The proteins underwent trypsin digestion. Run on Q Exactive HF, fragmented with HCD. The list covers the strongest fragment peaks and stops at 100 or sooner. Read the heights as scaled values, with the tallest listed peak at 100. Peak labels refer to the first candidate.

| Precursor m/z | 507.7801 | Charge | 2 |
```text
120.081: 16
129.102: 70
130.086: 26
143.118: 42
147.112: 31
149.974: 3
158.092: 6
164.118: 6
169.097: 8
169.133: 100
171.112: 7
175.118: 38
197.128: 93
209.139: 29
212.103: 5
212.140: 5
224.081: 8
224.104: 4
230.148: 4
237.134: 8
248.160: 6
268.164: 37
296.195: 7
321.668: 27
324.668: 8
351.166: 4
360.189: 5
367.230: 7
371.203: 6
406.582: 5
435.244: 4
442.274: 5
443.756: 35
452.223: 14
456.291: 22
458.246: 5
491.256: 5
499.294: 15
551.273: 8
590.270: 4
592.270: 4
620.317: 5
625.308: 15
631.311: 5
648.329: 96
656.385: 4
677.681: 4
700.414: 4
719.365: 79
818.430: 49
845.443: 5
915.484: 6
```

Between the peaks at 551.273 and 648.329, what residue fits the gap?
The gap equals 97.056 and corresponds to proline (P), which has a residue mass of 97.053.

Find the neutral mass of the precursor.
It is 1013.546 Da, since (m/z − 1.00728) × 2 gives that value.

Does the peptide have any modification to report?
None.

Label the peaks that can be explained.
143.12: internal-VA-CO
158.09: y(1)-NH3
169.10: internal-AP
169.13: a(2)
171.11: internal-VA
175.12: y(1)
197.13: b(2)
268.16: internal-PVA
296.20: b(3)
324.67: y(6)²⁺
360.19: y(7)²⁺
367.23: b(4)
458.25: y(9)²⁺
551.27: y(5)
631.31: y(6)-NH3
648.33: y(6)
719.37: y(7)
818.43: y(8)
915.48: y(9)

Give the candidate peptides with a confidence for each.
VPVAPSSTTR (high, 99%)